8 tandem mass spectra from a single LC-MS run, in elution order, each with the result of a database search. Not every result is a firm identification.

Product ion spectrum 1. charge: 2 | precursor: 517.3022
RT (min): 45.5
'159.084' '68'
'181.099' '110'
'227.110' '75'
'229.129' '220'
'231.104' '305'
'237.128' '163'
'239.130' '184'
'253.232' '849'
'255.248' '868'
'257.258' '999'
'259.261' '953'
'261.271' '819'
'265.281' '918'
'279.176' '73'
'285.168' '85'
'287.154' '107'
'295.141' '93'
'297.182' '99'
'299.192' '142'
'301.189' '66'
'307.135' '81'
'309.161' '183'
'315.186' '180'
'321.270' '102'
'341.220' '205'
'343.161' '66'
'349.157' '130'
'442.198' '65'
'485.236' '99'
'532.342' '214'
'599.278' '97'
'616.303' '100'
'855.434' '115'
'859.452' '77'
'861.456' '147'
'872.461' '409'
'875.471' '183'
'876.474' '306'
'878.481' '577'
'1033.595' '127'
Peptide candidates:
1. [+304.2071]-IGGPTER | 90%
Mods: a TMTpro tag on the N-terminus
Explained intensity: 6%
Order taken from the database: P4-R7
What each peak is: y4-NH3+ (485.236), b3+ (532.342), y6-NH3+ (599.278), y6+ (616.303), precursor+ (1033.595)

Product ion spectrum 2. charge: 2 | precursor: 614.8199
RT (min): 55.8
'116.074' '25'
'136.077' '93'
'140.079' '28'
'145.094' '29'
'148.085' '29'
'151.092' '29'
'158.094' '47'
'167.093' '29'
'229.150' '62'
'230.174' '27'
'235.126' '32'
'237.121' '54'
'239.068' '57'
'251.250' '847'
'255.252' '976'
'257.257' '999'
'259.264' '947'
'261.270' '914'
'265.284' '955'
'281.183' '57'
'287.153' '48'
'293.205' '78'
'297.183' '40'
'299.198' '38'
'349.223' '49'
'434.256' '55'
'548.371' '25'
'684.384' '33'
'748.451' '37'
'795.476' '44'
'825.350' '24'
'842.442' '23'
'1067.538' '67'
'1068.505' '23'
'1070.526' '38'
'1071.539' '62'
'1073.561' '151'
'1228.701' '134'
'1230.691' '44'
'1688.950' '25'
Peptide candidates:
1. [+304.2071]-VC[+57.0215]ETYPR | 60%
What each peak is: immonium Y (136.077), y1-NH3+ (158.094), y6+ (825.350)

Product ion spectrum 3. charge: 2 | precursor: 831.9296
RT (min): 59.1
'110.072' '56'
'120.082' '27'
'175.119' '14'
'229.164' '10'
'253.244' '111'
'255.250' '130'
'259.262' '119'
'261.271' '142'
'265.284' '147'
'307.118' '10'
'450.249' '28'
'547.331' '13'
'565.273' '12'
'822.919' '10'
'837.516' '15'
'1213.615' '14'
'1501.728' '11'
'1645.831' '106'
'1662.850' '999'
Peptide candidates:
1. [+304.2071]-NQAHTLEDFQR | 90%
Mods: a TMTpro tag on the N-terminus
Explained intensity: 59%
Order taken from the database: N1-E7, F9-Q10
What each peak is: immonium H (110.072), immonium F (120.082), y1+ (175.119), y3+ (450.249), y4+ (565.273), precursor-H2O++ (822.919), b8+ (1213.615), precursor+ (1662.850)

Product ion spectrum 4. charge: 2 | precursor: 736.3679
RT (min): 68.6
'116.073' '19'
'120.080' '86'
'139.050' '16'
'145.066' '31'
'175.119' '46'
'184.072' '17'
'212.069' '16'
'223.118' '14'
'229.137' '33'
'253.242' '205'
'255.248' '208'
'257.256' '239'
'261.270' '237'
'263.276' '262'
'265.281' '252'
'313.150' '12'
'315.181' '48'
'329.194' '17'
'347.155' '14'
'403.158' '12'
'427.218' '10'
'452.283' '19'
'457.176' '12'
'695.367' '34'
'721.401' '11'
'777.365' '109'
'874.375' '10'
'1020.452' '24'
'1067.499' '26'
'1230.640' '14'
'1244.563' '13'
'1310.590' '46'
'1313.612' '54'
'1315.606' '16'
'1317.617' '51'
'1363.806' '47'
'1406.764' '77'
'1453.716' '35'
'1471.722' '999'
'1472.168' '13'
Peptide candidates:
1. [+304.2071]-FQDGSNNVMR | 90%
Mods: a TMTpro tag on the N-terminus
Explained intensity: 40%
Order taken from the database: Q2-D3, G4-N7, V8-M9
What each peak is: immonium F (120.080), y1+ (175.119), b1+ (452.283), b3+ (695.367), y7+ (777.365), y8-H2O+ (874.375), y9+ (1020.452), b7+ (1067.499), precursor+ (1471.722)

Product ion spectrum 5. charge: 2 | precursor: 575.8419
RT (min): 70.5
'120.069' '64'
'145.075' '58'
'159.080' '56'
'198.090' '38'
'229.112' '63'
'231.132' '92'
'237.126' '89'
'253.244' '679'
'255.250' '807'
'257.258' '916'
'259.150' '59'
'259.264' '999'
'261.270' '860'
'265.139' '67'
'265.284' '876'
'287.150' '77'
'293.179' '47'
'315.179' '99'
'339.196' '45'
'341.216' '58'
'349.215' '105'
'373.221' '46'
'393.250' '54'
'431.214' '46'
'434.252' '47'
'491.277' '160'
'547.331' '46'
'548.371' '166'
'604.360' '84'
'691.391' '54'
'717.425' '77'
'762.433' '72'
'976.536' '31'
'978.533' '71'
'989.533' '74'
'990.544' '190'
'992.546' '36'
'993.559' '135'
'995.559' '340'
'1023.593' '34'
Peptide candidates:
1. [+304.2071]-EIGSALTR | 90%
Mods: a TMTpro tag on the N-terminus
Explained intensity: 5%
Order taken from the database: L6-R8
What each peak is: b1+ (434.252), b2+ (547.331), b3+ (604.360), b4+ (691.391), y7+ (717.425), b5+ (762.433)

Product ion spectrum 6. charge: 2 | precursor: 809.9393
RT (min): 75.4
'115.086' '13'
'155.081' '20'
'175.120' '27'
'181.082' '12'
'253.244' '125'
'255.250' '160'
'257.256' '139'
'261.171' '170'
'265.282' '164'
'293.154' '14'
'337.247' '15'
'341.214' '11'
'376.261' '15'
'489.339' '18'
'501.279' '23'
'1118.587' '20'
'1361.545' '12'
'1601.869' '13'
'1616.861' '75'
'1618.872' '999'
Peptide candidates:
1. [+304.2071]-AISGLEQDQPTR | 90%
Mods: a TMTpro tag on the N-terminus
Explained intensity: 53%
Order taken from the database: A1-I2, S3-D8, Q9-T11
What each peak is: y1+ (175.120), b2+ (489.339), y4+ (501.279), b8+ (1118.587), precursor+ (1618.872)

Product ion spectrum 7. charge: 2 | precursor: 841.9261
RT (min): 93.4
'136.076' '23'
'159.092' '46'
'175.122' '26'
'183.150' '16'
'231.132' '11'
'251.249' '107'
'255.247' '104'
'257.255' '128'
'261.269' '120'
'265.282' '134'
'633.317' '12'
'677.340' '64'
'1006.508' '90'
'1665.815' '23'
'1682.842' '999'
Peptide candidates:
1. [+304.2071]-EQDPLYGSWQR | 90%
Mods: a TMTpro tag on the N-terminus
Explained intensity: 66%
Order taken from the database: E1-D3, P4-Y6, G7-Q10
What each peak is: immonium Y (136.076), immonium W (159.092), y1+ (175.122), y5+ (633.317), b3+ (677.340), y8+ (1006.508), precursor+ (1682.842)

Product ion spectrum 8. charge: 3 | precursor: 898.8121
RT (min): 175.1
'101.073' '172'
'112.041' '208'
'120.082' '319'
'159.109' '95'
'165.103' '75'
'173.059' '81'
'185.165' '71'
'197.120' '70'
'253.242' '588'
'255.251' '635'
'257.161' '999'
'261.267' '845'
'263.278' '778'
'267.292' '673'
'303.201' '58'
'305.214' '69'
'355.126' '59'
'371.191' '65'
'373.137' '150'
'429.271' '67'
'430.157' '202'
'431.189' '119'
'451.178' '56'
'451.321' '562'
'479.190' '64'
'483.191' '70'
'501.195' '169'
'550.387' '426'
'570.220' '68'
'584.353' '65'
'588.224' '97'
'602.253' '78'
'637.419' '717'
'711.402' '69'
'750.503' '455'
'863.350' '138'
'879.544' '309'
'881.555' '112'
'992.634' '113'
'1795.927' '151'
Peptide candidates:
1. [+42.0106]-SQDGASQFQEVILQELELSVK[+304.2071] | 99%
Mods: acetylation on the N-terminus and a TMTpro tag on K21
Explained intensity: 39%
Order taken from the database: S1-D3, Q7-F8, Q9-E15
What each peak is: immonium F (120.082), tag ion (305.214), b3-H2O+ (355.126), internal LQE (371.191), b3+ (373.137), b4+ (430.157), y1+ (451.321), b5+ (501.195), y2+ (550.387), b6-H2O+ (570.220), b6+ (588.224), y3+ (637.419), y4+ (750.503), b8+ (863.350), y5+ (879.544), y6+ (992.634)

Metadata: The sample material stems from Cricetulus griseus. Peptides were produced with trypsin as the protease. Acquisition was done on timsTOF Pro.